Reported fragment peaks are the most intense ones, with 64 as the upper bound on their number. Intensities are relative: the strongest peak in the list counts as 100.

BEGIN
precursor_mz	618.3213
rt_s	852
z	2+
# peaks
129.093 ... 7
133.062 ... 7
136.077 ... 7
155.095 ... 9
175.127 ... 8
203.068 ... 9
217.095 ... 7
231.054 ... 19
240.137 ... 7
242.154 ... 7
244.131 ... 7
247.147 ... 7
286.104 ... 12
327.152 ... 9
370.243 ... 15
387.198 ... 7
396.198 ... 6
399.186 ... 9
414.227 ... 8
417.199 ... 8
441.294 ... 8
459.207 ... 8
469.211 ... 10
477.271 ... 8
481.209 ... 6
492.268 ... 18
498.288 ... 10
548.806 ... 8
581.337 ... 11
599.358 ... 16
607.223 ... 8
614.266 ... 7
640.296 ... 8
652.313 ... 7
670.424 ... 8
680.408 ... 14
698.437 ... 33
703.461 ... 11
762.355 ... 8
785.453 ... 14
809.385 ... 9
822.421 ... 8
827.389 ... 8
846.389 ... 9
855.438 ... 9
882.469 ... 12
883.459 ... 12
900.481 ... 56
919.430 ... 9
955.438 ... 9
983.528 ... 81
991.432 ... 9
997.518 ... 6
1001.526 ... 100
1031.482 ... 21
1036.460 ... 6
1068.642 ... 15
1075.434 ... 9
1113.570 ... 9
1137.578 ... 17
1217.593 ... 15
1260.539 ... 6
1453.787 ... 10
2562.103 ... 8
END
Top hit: KQIATGVSDTIC [99%]
Modifications: none | Chemical formula: C51H90N14O19S | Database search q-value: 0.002 | Protein match: Tumor necrosis factor receptor superfamily member 5 (CD40, P25942) | Organism: Homo sapiens | Neutral mass: 1234.628 Da
Explained peaks: 203.068 is int SD, 240.137 is b2-NH3, 242.154 is int QI, 244.131 is int GVS, 370.243 is b3, 417.199 is int SDTI, 441.294 is b4, 492.268 is b10-H2O²⁺, 548.806 is b11-H2O²⁺, 581.337 is b6-H2O, 599.358 is b6, 670.424 is a7, 680.408 is b7-H2O, 698.437 is b7, 785.453 is b8, 882.469 is b9-H2O, 883.459 is b9-NH3, 900.481 is b9, 983.528 is b10-H2O, 1001.526 is b10

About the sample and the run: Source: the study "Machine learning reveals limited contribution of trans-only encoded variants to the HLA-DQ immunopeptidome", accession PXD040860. Sampled organism(s): Homo sapiens. Sample details: run type: fraction series; strain: IHW09063; material: HLA-homozygous B lymphoblastoid cells; medium: RPMI with 15% fetal bovine serum and sodium pyruvate; extract: HLA-DQ-bound peptides (SPVL3 antibody affinity eluate); fraction: RP-HPLC fraction 18. Protease treatment was omitted before the peptides were measured. MS instrument: TripleTOF 5600.